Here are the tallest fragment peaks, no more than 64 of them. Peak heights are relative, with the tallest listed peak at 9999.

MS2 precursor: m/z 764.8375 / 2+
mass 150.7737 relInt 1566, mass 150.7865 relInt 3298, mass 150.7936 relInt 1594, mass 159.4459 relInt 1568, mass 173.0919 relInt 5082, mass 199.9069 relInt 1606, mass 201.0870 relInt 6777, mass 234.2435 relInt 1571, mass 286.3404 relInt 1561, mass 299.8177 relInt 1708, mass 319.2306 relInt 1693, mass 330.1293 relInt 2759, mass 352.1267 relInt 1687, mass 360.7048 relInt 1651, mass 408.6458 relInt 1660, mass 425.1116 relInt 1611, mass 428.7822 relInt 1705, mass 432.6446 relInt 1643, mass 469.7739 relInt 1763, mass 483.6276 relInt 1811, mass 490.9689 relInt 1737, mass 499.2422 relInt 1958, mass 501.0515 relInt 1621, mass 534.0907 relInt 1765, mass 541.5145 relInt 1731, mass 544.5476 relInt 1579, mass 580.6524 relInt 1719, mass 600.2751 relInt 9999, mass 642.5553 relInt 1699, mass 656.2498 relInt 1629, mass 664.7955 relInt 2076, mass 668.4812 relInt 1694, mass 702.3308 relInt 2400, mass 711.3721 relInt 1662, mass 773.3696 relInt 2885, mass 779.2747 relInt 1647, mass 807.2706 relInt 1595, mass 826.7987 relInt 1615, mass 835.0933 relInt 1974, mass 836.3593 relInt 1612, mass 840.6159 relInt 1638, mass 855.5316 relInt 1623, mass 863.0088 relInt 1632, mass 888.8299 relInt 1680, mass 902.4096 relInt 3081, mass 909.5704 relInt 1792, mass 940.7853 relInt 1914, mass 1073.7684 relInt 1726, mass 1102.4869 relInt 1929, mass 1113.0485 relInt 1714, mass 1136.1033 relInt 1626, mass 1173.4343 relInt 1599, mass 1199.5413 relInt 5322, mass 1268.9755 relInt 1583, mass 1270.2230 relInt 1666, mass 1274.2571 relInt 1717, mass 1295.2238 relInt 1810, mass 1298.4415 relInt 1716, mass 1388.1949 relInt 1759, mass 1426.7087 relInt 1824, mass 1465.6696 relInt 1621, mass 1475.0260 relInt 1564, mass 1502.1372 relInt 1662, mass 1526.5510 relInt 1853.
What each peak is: 702.3308: y6; 773.3696: y7; 902.4096: y8; 1102.4869: y10; 1199.5413: y11; 600.2751: y11^2+; 664.7955: y12^2+; 201.0870: b2; 330.1293: b3; 173.0919: a2
Leading candidate: AEEPAEEAEEEAPK (prob. 90%)
Formula: C63H97N15O29 | Calculated mass: 1527.6577 Da | Intensity explained: 31% | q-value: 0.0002 | Organism: Chlamydomonas reinhardtii | Precursor neutral mass: 1527.660 Da

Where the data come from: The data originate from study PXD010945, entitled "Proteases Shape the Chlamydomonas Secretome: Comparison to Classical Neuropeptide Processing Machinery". Source organism: Chlamydomonas reinhardtii. Sample conditions: material: soluble secretome of mating gametes; extract: SDS-PAGE gel slice, tryptic digest. The proteins were cleaved with trypsin. Mass spectrometer: Orbitrap Fusion.